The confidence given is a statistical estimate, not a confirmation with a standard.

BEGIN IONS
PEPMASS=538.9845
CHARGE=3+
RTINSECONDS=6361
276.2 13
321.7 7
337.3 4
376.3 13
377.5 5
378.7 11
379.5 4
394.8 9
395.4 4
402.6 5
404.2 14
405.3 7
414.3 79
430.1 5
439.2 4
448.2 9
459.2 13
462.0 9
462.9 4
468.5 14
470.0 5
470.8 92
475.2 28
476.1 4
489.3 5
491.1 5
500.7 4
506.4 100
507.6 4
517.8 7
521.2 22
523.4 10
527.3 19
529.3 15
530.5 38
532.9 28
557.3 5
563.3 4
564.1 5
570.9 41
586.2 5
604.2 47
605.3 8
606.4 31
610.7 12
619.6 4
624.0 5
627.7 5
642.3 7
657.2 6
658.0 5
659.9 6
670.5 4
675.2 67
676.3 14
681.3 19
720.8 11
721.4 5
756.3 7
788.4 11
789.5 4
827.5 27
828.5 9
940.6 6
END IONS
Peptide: [TMT6plex]-TVVLNALAEAQTR, confident
Mods: a TMT 6/10/11-plex tag on the N-terminus
Chemical formula: C67[13C]4H124N19[15N]O22
Monoisotopic mass: 1613.9304 Da
Error: +0.8 ppm
Explained intensity: 67%
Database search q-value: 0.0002
Precursor neutral mass: 1613.932 Da
Residues the ladder does not order: T1-V3
Fragment assignments: {"506.4": "b8²⁺", "470.8": "b7²⁺", "414.3": "b6²⁺", "675.2": "y6", "604.2": "y5", "570.9": "b9²⁺", "606.4": "b10²⁺", "475.2": "y4", "827.5": "b6", "529.3": "b3", "404.2": "y3", "676.3": "y6 13C", "276.2": "y2", "720.8": "b12²⁺", "378.7": "b5²⁺", "788.4": "y7", "462.0": "b7-H2O²⁺", "394.8": "y7²⁺", "828.5": "b6 13C", "605.3": "y5 13C", "642.3": "b4", "756.3": "b5", "940.6": "b7", "586.2": "y5-H2O", "670.5": "b11²⁺", "476.1": "y4 13C", "789.5": "y7 13C"}

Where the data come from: Organism: Paratrimastix pyriformis. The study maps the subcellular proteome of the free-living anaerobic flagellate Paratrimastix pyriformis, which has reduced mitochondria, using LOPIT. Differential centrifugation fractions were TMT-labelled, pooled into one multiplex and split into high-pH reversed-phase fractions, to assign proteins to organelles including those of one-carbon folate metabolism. Sample conditions: material: cells; tmt channels: differential centrifugation subcellular fractions (LOPIT). Digestion of the proteins employed trypsin. The fragmentation method was CID, and the measurements were made on Orbitrap Fusion. Fragment m/z values are accurate only to about 0.5.